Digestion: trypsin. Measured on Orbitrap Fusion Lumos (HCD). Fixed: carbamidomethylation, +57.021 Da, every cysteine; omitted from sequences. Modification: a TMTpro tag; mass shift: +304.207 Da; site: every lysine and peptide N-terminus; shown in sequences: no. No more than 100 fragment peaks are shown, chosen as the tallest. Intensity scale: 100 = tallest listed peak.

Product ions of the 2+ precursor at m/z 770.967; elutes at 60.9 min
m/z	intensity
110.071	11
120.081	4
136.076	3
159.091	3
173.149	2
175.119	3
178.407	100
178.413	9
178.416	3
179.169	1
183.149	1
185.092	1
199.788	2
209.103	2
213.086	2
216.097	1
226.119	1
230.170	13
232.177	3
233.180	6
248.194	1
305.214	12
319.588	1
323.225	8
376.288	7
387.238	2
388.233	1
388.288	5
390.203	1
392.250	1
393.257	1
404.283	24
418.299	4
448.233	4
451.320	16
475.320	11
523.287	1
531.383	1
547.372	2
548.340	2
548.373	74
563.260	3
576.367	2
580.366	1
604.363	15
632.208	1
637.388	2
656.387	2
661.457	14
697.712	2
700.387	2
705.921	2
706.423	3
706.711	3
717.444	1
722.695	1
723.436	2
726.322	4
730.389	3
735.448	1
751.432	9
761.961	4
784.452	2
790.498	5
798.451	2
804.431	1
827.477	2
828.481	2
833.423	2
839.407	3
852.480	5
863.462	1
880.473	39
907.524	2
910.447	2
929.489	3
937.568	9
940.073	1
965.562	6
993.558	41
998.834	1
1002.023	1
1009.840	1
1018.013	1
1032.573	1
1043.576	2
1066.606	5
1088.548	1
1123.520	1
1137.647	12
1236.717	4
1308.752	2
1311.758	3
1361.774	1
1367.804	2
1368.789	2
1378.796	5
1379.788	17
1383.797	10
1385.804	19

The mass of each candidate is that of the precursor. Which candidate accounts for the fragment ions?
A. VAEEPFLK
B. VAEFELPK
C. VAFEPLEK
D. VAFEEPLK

B, i.e. VAEFELPK.

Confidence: 99%
Ions assigned:
548.373 → y(2)
993.558 → b(6)
880.473 → b(5)
404.283 → b(1)
451.320 → y(1)
604.363 → b(3)
661.457 → y(3)
305.214 → cleaved tag
1137.647 → y(7)
475.320 → b(2)
751.432 → b(4)
937.568 → y(5)
376.288 → a(1)
965.562 → a(6)
790.498 → y(4)
852.480 → a(5)
1066.606 → y(6)
761.961 → prec-18(2+)
120.081 → imm. F
576.367 → a(3)
387.238 → y(4)-17(2+)
723.436 → a(4)
390.203 → internal FEL